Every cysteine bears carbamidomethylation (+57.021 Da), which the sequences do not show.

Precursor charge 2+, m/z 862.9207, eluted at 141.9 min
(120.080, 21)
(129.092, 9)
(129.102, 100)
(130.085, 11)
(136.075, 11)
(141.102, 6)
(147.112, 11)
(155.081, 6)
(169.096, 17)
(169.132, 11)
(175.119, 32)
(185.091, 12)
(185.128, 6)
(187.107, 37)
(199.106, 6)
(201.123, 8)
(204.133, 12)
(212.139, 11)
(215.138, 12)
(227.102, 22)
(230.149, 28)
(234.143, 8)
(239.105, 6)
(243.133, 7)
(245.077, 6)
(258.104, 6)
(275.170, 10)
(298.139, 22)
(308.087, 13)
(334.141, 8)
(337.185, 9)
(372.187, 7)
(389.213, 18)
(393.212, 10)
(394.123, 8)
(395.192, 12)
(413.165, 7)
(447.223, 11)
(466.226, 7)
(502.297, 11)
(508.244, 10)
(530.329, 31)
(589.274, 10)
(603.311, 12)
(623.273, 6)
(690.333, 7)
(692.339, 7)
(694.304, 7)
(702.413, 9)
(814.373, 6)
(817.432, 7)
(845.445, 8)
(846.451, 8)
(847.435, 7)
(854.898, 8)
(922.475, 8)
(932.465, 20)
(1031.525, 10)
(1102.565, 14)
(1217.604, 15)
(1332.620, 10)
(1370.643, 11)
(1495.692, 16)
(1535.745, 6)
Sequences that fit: {"TKYDDAVDDLSLNAGK": "very strong, 99%"}
Modifications: none
Precursor error: +0.2 ppm
Bond coverage: 13 of 15
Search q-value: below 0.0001
Protein match: hexokinase (hk1, Q7ZUM3)
Location: 723-738
Precursor neutral mass: 1723.827 Da
Residues the ladder does not order: T1-K2, L10-S11
Matched peaks: y1-H2O at 129.102; y2-NH3 at 187.107; b2 at 230.149; y9 at 932.465; y4 at 389.213; y14 at 1495.692; y12 at 1217.604; y11 at 1102.565; y2 at 204.133; y5 at 502.297; y1-NH3 at 130.085; Imm-Y at 136.075; b2-H2O at 212.139; y1 at 147.112; b4 at 508.244; y13 at 1332.620; y3 at 275.170; b3 at 393.212; y10 at 1031.525; y7 at 702.413; internal YDD at 394.123; y4-NH3 at 372.187; b6 at 694.304; y8 at 817.432; b5 at 623.273

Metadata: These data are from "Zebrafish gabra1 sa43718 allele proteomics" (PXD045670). Source organism: Danio rerio. The sample: material: whole brain homogenate. Peptides were produced with trypsin as the protease. The mass spectrometer was Q Exactive.